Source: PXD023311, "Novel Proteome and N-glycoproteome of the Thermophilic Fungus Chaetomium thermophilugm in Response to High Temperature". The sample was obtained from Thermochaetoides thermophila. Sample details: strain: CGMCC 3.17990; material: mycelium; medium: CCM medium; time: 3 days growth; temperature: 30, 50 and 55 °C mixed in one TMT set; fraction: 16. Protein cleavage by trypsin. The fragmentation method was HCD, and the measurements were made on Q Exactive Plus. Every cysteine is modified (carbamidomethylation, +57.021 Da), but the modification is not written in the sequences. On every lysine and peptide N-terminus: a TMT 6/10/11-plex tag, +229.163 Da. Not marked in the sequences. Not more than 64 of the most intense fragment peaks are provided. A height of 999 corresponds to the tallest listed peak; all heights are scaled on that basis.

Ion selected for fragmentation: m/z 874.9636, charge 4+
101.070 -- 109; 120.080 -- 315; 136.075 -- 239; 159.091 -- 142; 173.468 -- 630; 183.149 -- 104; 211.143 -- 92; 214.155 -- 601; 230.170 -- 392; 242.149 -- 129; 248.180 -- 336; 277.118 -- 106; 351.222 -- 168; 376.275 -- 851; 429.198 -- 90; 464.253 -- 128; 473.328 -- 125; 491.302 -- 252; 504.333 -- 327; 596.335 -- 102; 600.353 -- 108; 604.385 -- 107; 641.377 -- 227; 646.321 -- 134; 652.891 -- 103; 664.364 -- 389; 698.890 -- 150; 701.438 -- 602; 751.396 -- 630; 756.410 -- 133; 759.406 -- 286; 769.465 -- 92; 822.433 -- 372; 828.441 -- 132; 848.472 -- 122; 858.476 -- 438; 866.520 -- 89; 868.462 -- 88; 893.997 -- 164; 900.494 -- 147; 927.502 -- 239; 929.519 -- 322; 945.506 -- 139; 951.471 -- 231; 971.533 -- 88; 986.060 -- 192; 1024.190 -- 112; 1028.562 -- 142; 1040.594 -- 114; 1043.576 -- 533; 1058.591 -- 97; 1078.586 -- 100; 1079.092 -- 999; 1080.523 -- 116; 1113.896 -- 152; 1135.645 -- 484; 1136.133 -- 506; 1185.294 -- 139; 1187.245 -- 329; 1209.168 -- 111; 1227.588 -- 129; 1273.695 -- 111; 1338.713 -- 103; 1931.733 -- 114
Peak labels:
| m/z | ion |
|---|---|
| 376.275 | y_1 |
| 504.333 | y_2 |
| 664.364 | y_3 |
| 751.396 | y_4 |
| 822.433 | y_5 |
| 951.471 | y_6 |
| 1080.523 | y_7 |
| 1227.588 | y_8 |
| 646.321 | b_4 |
| 759.406 | b_5 |
| 858.476 | b_6 |
| 945.506 | b_7 |
| 1058.591 | b_8 |
| 893.997 | b_13++ |
| 929.519 | b_14++ |
| 986.060 | b_15++ |
| 1043.576 | b_16++ |
| 1079.092 | b_17++ |
| 1209.168 | b_19++ |
| 1273.695 | b_20++ |
| 927.502 | b_7-H2O |
| 214.155 | internal LQ-CO |
| 242.149 | internal LQ |
| 277.118 | internal FE |
| 429.198 | internal ADEL |
| 101.070 | immonium Q |
| 120.080 | immonium F |
| 230.170 | tag ion |
Putative peptide: TADELVSLQGDKAALDAIFEEASCQK
Assignment confidence: 99%
PTMs: only the fixed ones | Elemental formula: C143[13C]12H253N34[15N]3O51S | Calculated mass: 3495.8376 Da | Mass error: -3.5 ppm | Bond coverage: 18 of 25 | Protein match: Replication protein A subunit (CTHT_0051760, G0SDH1) | Location: 546-571 | Organism: Chaetomium thermophilum | Precursor neutral mass: 3495.825 Da